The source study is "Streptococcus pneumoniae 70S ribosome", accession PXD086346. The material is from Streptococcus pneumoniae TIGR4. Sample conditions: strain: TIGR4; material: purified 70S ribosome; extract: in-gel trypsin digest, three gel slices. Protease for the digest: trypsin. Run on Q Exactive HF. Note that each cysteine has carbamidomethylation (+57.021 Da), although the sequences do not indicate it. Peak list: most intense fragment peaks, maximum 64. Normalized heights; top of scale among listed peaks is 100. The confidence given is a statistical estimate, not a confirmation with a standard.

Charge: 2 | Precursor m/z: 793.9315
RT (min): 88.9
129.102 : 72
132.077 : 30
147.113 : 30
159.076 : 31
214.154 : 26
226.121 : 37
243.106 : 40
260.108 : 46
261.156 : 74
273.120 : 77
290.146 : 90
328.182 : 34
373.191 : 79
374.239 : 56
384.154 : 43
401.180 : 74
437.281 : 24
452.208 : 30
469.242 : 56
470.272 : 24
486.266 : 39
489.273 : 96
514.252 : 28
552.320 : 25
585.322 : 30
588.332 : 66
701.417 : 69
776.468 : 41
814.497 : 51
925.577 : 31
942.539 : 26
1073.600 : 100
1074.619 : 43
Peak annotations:
* 129.102 = y1-H2O
* 147.113 = y1
* 159.076 = b2
* 243.106 = internal-NQ
* 260.108 = internal-MQ
* 261.156 = y2
* 273.120 = b3
* 373.191 = internal-QIM
* 374.239 = y3
* 384.154 = b4-NH3
* 401.180 = b4
* 486.266 = a5
* 489.273 = y4
* 514.252 = b5
* 585.322 = y10-NH3++
* 588.332 = y5
* 701.417 = y6
* 814.497 = y7
* 1073.600 = y9
What it could be:
1) TGNQIMQLLVDLNK [almost certain]
Modified residues: none | Chemical formula: C68H119N19O22S | Precursor mass error: -0.8 ppm | Backbone bonds with an ion: 11 of 13 | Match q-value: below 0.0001 | Protein: ABC transporter, ATP-binding protein (SP_0786, A0A0H2UPB8) | Protein positions: 179-192 | Taxon: Streptococcus pneumoniae | Measured neutral mass: 1585.848 Da | Residues whose order the peaks leave open: T1-G2, M6-Q7